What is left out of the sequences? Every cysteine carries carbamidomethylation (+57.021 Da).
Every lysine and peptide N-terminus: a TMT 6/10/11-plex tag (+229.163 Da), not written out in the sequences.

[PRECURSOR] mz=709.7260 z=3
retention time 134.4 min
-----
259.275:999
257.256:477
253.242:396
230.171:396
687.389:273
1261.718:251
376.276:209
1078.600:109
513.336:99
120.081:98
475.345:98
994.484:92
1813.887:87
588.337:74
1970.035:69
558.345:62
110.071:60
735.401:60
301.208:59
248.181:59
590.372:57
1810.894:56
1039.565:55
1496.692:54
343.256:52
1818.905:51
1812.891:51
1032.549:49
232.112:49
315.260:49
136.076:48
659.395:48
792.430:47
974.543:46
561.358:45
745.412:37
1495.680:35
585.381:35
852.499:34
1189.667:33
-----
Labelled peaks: 376.276 is y1 +K, 475.345 is y2 +V, 590.372 is y3 +D, 852.499 is y5 +YV, 1078.600 is y7 +PE, 301.208 is b1 +A, 588.337 is b3 +WT, 735.401 is b4 +F, 792.430 is b5 +G, 1032.549 is b7-NH3, 120.081 is imm(F), 136.076 is imm(Y), 230.171 is intact tag
Best candidate: AWTFGTRPEYVDVK (almost certain, 99%)
Intensity explained: 27%
Backbone bonds with an ion: 9 of 13
Residues the ladder does not order: W2-T3, T6-R7, P8-E9, Y10-V11

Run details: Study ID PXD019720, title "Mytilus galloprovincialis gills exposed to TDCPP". In terms of species, the sample is from Mytilus galloprovincialis. Conditions of this sample: run type: fraction series; material: gills; mixed conditions: control, solvent control (acetone) and TDCPP 10 µg/L at 7 and 28 days; extract: high pH reversed-phase peptide fraction; fraction: fraction 6. The protein sample was treated with trypsin for digestion. What were the spectra measured on? LTQ Orbitrap Elite.